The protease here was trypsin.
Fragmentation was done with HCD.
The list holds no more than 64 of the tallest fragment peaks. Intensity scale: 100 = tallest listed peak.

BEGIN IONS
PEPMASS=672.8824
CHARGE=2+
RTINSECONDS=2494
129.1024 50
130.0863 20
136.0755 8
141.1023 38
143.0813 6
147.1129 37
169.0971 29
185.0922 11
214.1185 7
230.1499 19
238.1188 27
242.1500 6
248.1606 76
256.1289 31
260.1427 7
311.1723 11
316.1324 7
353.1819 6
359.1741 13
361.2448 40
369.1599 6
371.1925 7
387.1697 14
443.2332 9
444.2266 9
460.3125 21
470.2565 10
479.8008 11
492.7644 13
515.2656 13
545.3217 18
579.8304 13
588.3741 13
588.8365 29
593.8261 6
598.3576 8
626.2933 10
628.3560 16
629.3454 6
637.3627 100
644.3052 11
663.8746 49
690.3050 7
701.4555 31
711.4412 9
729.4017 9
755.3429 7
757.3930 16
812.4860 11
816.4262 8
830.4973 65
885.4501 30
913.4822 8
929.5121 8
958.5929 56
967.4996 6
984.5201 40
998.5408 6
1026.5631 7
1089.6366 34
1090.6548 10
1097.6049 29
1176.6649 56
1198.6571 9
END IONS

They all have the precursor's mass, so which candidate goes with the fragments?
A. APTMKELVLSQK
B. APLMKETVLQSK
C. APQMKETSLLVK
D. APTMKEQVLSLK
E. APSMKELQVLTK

E. b and y ions with a match: 6 for A, 6 for B, 6 for C, 10 for D and 26 for E.

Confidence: 99%
Fragment assignments: y1-H2O = 129.1024, y1-NH3 = 130.0863, a2 = 141.1023, y1 = 147.1129, b2 = 169.0971, internal-PS = 185.0922, y2-H2O = 230.1499, b3-H2O = 238.1188, internal-LQ = 242.1500, y2 = 248.1606, b3 = 256.1289, internal-MK = 260.1427, internal-PSM = 316.1324, internal-ELQ-H2O = 353.1819, a4 = 359.1741, y3 = 361.2448, b4-H2O = 369.1599, internal-ELQ = 371.1925, b4 = 387.1697, b8 2+ = 443.2332, internal-PSMK = 444.2266, y4 = 460.3125, y8 2+ = 479.8008, b9 2+ = 492.7644, b5 = 515.2656, y9 2+ = 545.3217, y10-H2O 2+ = 579.8304, y5 = 588.3741, y10 2+ = 588.8365, b6-H2O = 626.2933, y11-H2O 2+ = 628.3560, y11 2+ = 637.3627, b6 = 644.3052, precursor-H2O 2+ = 663.8746, y6 = 701.4555, a7 = 729.4017, b7 = 757.3930, y7-H2O = 812.4860, y7 = 830.4973, b8 = 885.4501, y8 = 958.5929, b9-NH3 = 967.4996, b9 = 984.5201, y9 = 1089.6366, b10 = 1097.6049, y10 = 1176.6649, b11 = 1198.6571